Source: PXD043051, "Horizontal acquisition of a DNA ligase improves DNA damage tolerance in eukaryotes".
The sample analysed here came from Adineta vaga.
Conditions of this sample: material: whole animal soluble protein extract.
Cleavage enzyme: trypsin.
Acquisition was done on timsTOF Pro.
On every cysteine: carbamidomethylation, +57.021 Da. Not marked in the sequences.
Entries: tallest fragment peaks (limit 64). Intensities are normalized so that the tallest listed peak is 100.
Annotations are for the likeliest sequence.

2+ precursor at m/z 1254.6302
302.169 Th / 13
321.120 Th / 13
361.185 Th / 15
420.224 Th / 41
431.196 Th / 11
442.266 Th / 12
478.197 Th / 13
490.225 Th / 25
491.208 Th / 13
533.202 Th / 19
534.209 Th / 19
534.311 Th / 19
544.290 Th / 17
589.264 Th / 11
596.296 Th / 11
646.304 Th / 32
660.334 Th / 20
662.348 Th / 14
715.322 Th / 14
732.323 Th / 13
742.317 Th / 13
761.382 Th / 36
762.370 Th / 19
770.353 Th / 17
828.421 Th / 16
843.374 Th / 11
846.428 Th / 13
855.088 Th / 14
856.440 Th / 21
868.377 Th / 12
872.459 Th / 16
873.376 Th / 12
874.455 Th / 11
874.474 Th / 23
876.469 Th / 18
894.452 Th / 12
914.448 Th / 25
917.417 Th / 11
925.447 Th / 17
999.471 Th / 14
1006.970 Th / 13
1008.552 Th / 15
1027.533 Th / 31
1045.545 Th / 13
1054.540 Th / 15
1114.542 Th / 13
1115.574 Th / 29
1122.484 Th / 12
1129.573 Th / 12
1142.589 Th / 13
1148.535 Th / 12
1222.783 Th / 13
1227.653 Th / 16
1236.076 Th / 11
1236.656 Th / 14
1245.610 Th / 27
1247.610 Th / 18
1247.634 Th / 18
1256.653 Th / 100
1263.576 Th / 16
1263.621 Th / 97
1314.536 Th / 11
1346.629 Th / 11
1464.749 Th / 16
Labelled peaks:
361.185 → y3 +EGR
490.225 → y4 +E
660.334 → y6 +GI
761.382 → y7 +T
533.202 → b5
872.459 → b8 +ILL
1245.610 → prec-H2O++
Matches:
1. QASDMILLDDNFASIITGIEEGR - high
Elemental formula: C107H174N28O39S
Matched intensity: 13%